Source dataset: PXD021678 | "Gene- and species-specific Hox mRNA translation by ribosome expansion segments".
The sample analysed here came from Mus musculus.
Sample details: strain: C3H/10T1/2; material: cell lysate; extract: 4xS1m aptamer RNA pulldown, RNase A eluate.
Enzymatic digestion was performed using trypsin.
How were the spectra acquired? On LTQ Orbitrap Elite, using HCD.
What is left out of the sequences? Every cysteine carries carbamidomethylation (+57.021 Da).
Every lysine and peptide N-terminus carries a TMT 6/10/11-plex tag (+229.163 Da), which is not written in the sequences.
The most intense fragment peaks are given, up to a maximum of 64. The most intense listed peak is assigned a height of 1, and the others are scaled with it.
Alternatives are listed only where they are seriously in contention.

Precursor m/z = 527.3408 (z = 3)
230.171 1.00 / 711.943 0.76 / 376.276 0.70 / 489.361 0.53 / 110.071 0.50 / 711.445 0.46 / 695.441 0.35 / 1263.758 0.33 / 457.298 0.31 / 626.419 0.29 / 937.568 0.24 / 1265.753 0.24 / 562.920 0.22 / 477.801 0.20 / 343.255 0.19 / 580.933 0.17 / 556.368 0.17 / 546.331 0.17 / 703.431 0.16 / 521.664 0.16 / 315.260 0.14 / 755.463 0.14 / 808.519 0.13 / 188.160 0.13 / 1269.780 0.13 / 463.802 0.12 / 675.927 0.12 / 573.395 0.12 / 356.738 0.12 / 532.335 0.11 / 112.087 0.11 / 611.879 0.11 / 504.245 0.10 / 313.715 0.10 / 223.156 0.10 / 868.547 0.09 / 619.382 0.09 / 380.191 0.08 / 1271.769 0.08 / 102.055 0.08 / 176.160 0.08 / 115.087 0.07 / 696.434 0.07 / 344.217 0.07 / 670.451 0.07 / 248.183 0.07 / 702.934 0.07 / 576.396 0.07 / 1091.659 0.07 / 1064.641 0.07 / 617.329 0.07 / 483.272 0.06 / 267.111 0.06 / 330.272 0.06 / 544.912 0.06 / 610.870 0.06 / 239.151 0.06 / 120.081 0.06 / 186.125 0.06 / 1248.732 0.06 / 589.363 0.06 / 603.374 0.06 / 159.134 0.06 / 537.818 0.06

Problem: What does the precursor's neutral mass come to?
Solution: The value is 1579.001 Da, the product of (m/z − 1.00728) and 3.

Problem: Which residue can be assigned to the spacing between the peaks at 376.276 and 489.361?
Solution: The spacing of 113.085 matches leucine or isoleucine (L/I), whose residue mass is 113.084.

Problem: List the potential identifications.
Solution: INVRIEHIK (very strong)

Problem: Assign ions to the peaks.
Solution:
- 376.276: y1 +K
- 489.361: y2 +I
- 626.419: y3 +H
- 313.715: y3++
- 755.463: y4 +E
- 868.547: y5 +I
- 619.382: y8++ +NVR
- 343.255: b1 +I
- 457.298: b2 +N
- 556.368: b3 +V
- 356.738: b4++ +R
- 477.801: b6++ +IE
- 1091.659: b7 +H
- 546.331: b7++
- 610.870: y8-NH3++
- 695.441: b4-NH3
- 808.519: b5-NH3
- 937.568: b6-NH3
- 537.818: b7-NH3++
- 315.260: a1
- 521.664: p-NH3+++
- 267.111: EH internal
- 380.191: IEH internal
- 102.055: imm E
- 110.071: imm H
- 112.087: imm R-NH3
- 230.171: tag ion

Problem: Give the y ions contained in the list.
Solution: y1, y2, y3, y4, y5 and y8.

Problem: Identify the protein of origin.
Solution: Large ribosomal subunit protein eL21 (Rpl21, O09167), residues 89 to 97.

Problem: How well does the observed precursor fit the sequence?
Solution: Theoretical m/z 527.3398; mass error +1.9 ppm.